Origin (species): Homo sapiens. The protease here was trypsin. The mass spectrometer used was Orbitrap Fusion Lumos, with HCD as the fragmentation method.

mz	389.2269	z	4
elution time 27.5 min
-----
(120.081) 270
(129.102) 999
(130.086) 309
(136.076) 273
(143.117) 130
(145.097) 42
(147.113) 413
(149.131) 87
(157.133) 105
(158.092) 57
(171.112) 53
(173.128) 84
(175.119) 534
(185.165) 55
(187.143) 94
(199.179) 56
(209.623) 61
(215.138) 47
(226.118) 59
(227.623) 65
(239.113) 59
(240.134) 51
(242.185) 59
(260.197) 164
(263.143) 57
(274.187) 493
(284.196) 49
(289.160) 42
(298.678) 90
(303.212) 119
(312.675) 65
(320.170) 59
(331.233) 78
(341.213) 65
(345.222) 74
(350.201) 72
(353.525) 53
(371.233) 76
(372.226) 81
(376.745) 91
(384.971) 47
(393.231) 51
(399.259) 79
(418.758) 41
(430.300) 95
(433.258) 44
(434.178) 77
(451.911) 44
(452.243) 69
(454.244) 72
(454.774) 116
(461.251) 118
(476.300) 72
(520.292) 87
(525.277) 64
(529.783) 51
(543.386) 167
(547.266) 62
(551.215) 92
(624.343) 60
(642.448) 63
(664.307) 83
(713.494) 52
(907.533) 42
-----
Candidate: RRPTLGVQLDDKR, 50% / KMRPTIKDHWLK via the M+1 peak, 40%
Precursor neutral mass: 1552.878 Da
Identified fragments, taking the likeliest candidate:
175.12	y1
303.21	y2
454.77	b8(2+)
350.20	y12(4+)
341.21	b6(2+)
209.62	y3(2+)
158.09	y1-NH3
393.23	b3-NH3
384.97	p-NH3(4+)
Apparently also in the isolation window: SKTHAVLVALK (3+, m/z 389.58): y1 147.11, y2 260.20, y3 331.23, y4 430.30, b5 525.28, y5 543.39, b6 624.34, y7 713.49, b9 907.53